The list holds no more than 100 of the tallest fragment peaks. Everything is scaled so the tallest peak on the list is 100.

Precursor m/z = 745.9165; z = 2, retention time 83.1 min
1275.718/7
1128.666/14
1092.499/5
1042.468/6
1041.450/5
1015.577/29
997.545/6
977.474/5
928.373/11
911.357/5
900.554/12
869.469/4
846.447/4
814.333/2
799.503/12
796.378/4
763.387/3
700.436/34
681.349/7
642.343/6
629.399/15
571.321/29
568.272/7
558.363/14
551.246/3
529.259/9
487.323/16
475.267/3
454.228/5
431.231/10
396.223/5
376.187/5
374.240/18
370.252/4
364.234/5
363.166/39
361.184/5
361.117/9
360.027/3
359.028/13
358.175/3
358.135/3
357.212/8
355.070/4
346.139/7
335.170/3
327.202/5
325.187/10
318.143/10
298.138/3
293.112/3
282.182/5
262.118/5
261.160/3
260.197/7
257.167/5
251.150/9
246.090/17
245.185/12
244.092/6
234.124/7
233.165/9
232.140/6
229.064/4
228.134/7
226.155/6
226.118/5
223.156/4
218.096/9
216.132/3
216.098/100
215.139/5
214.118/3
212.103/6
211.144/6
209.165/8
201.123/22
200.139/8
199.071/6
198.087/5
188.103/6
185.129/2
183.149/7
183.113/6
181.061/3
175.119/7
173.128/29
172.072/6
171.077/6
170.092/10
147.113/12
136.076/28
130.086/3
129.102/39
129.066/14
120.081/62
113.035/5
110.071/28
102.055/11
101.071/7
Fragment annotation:
- imm F, 120.081
- y1-H2O, 129.102
- y1-NH3, 130.086
- y1, 147.113
- internal TV-CO, 173.128
- internal TV-H2O, 183.113
- internal AL, 185.129
- a2, 188.103
- b2-H2O, 198.087
- b2-NH3, 199.071
- internal LN-CO, 200.139
- internal TV, 201.123
- internal AAA, 214.118
- b2, 216.098
- internal LN, 228.134
- internal FL-CO, 233.165
- internal NF-CO, 234.124
- y2, 260.197
- internal FL, 261.160
- internal NF, 262.118
- internal AAAL, 327.202
- a3, 335.170
- b3-NH3, 346.139
- y3-NH3, 357.212
- b3, 363.166
- y3, 374.240
- internal FLD, 376.187
- y4, 487.323
- y5, 558.363
- y6, 629.399
- y7, 700.436
- y8, 799.503
- y9, 900.554
- y10, 1015.577
- y11, 1128.666
- y12, 1275.718
Candidate: TNFLDTVAAALNLK - almost certain
Modified residues: none; Mass error: +3.0 ppm; Share of listed intensity explained: 55%; Measured neutral mass: 1489.818 Da; Order taken from the database: T1-N2

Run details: The protein sample was treated with trypsin for digestion. Fragment spectra were generated by HCD and measured on Q Exactive HF.